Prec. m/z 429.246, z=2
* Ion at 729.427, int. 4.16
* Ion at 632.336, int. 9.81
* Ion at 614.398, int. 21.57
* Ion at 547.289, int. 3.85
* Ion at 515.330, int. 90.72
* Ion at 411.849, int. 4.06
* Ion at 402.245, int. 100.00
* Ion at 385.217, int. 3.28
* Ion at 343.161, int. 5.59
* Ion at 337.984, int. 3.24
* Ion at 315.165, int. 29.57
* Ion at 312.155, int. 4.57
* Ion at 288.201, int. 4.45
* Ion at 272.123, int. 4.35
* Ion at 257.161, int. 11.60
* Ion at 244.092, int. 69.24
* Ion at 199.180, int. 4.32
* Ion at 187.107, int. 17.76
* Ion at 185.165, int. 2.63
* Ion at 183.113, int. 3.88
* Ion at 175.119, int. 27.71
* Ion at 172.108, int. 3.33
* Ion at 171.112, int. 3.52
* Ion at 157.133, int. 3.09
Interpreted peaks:
  175.119 y1 +R
  402.245 y4 +GAV
  515.330 y5 +I
  614.398 y6 +V
  729.427 y7 +D
  244.092 b3 +AGD
  343.161 b4 +V
  257.161 y2-NH3
  385.217 y4-NH3
  315.165 a4
  171.112 int. IG
  272.123 int. GDV
Peptide call: AGDVIGAVR 99%
Theoretical neutral mass: 856.4767 Da
Explained intensity: 85%
Neutral mass: 856.477 Da
Residues the ladder does not order: A1-G2, G6-V8

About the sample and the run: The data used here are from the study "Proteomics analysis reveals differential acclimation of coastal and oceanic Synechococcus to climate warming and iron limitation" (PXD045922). Two marine Synechococcus strains, an oceanic isolate (clade II) and a coastal isolate (clade CB5), were acclimated in semi-continuous triplicate cultures to iron-replete or iron-limited conditions at 27°C and 30°C to study how warming and iron limitation jointly shape physiology and the proteome. Proteomes were compared between temperature and iron treatments within each strain. Recorded for this sample: organism: Synechococcus sp; material: cells; medium: Aquil synthetic seawater. Digestion enzyme: trypsin. Mass spectrometer used: Q Exactive.